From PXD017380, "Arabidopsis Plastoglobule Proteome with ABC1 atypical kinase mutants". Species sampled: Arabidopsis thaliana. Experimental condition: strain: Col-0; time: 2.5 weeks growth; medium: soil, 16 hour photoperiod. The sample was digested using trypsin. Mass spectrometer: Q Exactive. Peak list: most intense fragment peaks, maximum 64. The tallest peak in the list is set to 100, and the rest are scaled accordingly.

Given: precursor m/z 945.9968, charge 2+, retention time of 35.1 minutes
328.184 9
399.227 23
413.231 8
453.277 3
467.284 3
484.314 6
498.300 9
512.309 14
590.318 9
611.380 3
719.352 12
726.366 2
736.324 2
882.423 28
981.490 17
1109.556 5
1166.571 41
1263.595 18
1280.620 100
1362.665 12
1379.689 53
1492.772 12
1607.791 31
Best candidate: LGLDLVSSM(ox)KEELDLGR
Confidence: high, 90%
PTMs: oxidation on M9; Elemental formula: C80H139N21O29S; Explained intensity: 65%; Backbone bonds with an ion: 4 of 16; From protein: Proteasome maturation factor (At1g62920, F4I0E9)
Peak annotations:
| m/z | ion |
|---|---|
| 399.227 | b_4 |
| 484.314 | a_5 |
| 512.309 | b_5 |
| 611.380 | b_6 |
| 1263.595 | y_11-NH3 |
| 1280.620 | y_11 |
| 1362.665 | y_12-NH3 |
| 1379.689 | y_12 |
| 1492.772 | y_13 |
| 1607.791 | y_14 |